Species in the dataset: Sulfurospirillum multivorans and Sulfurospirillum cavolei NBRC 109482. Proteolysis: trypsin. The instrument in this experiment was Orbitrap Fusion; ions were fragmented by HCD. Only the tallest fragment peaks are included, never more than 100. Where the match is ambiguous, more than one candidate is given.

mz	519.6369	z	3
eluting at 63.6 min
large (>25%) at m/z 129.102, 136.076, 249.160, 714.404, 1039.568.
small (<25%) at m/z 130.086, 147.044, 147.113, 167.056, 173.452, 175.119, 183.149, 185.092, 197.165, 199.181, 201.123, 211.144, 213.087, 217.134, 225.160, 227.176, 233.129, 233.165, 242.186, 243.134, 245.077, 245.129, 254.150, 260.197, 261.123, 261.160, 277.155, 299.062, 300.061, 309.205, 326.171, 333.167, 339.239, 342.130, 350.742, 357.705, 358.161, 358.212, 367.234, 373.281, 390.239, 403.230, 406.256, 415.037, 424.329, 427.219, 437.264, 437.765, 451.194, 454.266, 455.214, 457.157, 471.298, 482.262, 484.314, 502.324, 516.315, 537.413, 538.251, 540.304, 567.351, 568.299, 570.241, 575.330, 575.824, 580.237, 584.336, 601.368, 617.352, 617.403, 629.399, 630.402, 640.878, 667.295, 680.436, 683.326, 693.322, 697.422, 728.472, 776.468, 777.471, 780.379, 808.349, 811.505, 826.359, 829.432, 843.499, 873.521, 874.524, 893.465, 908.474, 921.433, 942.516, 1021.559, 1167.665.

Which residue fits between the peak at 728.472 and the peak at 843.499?
The residue matching the gap of 115.027 is aspartate (D), residue mass 115.027.

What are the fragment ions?
y1: 147.113
y2: 260.197
y3: 373.281
y4: 502.324
y5: 617.352
y6: 714.404
y6++: 357.705
y7: 829.432
y8: 942.516
y9: 1039.568
y10: 1167.665
y10++: 584.336
y11++: 640.878
y12++: 697.422
b2: 277.155
b3: 390.239
b6: 728.472
b7: 843.499
y1-H2O: 129.102
y1-NH3: 130.086
y2-H2O: 242.186
y4-H2O: 484.314
y9-H2O: 1021.559
y10-H2O++: 575.330
y10-NH3++: 575.824
a2: 249.160
PI-CO internal: 183.149
DP-CO internal: 185.092
LI-CO internal: 199.181
PI internal: 211.144
DP internal: 213.087
LI internal: 227.176
EL internal: 243.134
DE internal: 245.077
PID internal: 326.171
IKP internal: 339.239
PDE internal: 342.130
DEL internal: 358.161
KPID internal: 454.266
PDEL internal: 455.214
DPDE internal: 457.157
PIDPD internal: 538.251
PDELL internal: 568.299
PIDPDE internal: 667.295
imm. Y: 136.076

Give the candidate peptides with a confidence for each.
YLIKPIDPDELLK
Probability correct: 0.99
Other contenders: nothing close